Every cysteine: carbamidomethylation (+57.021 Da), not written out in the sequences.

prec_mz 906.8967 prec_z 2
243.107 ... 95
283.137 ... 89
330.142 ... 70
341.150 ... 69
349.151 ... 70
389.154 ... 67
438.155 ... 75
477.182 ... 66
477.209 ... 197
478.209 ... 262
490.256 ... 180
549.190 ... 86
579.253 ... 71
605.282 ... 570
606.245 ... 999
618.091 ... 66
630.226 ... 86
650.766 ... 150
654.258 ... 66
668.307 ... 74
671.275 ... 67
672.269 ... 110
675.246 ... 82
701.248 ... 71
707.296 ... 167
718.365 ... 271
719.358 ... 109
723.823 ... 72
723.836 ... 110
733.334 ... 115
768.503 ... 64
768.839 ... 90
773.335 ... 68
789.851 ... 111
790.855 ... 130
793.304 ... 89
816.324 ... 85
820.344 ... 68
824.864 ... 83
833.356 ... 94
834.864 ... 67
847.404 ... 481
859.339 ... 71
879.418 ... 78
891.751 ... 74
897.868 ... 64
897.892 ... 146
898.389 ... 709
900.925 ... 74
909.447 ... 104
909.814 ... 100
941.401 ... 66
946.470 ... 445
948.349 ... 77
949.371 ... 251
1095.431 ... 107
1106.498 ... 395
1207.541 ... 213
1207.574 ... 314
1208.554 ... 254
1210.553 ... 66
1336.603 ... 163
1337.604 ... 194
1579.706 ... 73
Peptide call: FSNQETCVEIDESVR
Match confidence: 0.99
Modifications: only the fixed ones | Molecular formula: C74H117N21O30S | Theoretical neutral mass: 1811.7996 Da | Precursor mass error: -11.4 ppm | Intensity explained: 63% | Bond coverage: 11 of 14
Identified fragments:
243.11,NQ internal
349.15,b3+
477.21,b4+
490.26,y4+
605.28,y5+
606.25,b5+
707.30,b6+
718.37,y6+
723.84,y12-H2O++
789.85,y13++
824.86,y14-NH3++
833.36,y14++
847.40,y7+
897.89,precursor-H2O++
898.39,precursor-NH3++
946.47,y8+
949.37,b8-NH3+
1095.43,b9+
1106.50,y9+
1207.54,y10+
1208.55,y10+ iso1
1336.60,y11+
1337.60,y11+ iso1

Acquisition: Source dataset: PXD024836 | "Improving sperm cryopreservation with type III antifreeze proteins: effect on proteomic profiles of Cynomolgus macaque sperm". Sample details: organism: Macaca fascicularis; material: sperm. The protease here was trypsin. Measurements were performed with timsTOF Pro as the instrument.